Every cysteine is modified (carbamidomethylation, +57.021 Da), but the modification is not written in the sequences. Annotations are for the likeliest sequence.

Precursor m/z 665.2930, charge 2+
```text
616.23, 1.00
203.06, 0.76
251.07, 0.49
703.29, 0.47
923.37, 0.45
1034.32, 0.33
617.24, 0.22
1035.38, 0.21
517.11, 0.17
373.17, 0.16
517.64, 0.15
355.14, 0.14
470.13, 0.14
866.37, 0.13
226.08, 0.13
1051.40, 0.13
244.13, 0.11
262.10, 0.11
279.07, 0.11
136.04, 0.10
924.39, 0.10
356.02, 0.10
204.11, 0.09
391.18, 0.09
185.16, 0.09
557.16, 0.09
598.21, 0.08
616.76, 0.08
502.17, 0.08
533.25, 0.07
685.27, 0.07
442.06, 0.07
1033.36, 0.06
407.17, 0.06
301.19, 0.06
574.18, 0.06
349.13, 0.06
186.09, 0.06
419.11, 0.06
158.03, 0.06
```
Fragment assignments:
- 262.10: y2+ +DK
- 391.18: y3+ +E
- 616.23: y5+ +PQ
- 703.29: y6+ +S
- 866.37: y7+ +Y
- 923.37: y8+ +G
- 1051.40: y9+ +Q
- 279.07: b2+ +FM
- 407.17: b3+ +Q
- 244.13: y2-H2O+
- 373.17: y3-H2O+
- 502.17: y4-NH3+
- 598.21: y5-H2O+
- 685.27: y6-H2O+
- 1033.36: y9-H2O+
- 251.07: a2+
- 136.04: Y immonium
- 924.39: y8+ M+1
Candidate sequences:
  FMQGYSPQEDK: 0.99
PTMs: none
Molecular formula: C58H84N14O20S
Calculated mass: 1328.5707 Da
Precursor mass error: +0.6 ppm
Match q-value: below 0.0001
Observed mass: 1328.571 Da

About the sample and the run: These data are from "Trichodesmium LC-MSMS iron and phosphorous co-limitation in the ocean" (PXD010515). This sample is of Trichodesmium erythraeum IMS101 origin. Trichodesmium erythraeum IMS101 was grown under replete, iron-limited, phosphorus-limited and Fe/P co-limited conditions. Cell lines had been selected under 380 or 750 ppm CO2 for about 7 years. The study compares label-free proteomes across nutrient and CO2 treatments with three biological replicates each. Sample conditions: strain: IMS101. Enzyme used for proteolysis: trypsin. The instrument used was Orbitrap Fusion. Low-resolution MS/MS; allow 0.5 m/z on fragment masses.